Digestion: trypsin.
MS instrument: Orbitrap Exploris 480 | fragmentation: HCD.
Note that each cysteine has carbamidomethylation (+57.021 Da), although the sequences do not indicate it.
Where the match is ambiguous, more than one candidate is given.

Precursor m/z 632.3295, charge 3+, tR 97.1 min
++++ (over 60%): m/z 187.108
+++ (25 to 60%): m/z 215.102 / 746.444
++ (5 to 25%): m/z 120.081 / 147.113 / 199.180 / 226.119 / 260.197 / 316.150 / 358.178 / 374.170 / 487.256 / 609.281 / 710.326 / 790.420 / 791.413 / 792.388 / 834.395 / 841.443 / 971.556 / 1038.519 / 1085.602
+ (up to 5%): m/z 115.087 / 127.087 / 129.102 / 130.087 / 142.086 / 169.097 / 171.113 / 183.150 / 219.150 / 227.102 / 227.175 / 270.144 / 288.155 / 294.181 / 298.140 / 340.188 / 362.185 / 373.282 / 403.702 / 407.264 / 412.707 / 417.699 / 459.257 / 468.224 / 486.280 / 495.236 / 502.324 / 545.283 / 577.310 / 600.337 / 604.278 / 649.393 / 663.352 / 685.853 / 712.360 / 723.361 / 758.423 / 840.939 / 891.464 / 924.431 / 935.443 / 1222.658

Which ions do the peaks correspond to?
immonium F = 120.081, y1-H2O = 129.102, y1-NH3 = 130.087, y1 = 147.113, a2 = 187.108, int(IL-CO) = 199.180, b2 = 215.102, int(PQ) = 226.119, int(IL) = 227.175, y2 = 260.197, a3 = 288.155, b3-H2O = 298.140, b3 = 316.150, int(PLM[Oxidation]) = 358.178, y3 = 373.282, int(PFE) = 374.170, y8++ = 486.280, int(PFEI) = 487.256, int(PLM[Oxidation]H) = 495.236, y4 = 502.324, int(PFEIL) = 600.337, int(PLM[Oxidation]HN) = 609.281, y5 = 649.393, y6 = 746.444, y13-CH4SO++ = 758.423, y13++ = 790.420, y14++ = 840.939, y14++ iso1 = 841.443, b8 = 924.431, y8 = 971.556, y9 = 1085.602, y10 = 1222.658

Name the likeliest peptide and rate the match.
DVTPLM[Oxidation]HNPQPFEILK
Est. probability: 0.99

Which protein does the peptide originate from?
30S ribosomal protein S1 (rpsA, Q1MN58, Rhizobium johnstonii), residues 149 to 164 (not unique: other genes encoding it, 2).

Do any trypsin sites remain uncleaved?
Zero missed sites.

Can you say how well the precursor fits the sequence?
Error +0.4 ppm vs. calculated m/z 632.3292.

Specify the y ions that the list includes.
y1, y2, y3, y4, y5, y6, y8, y9, y10, y13 and y14.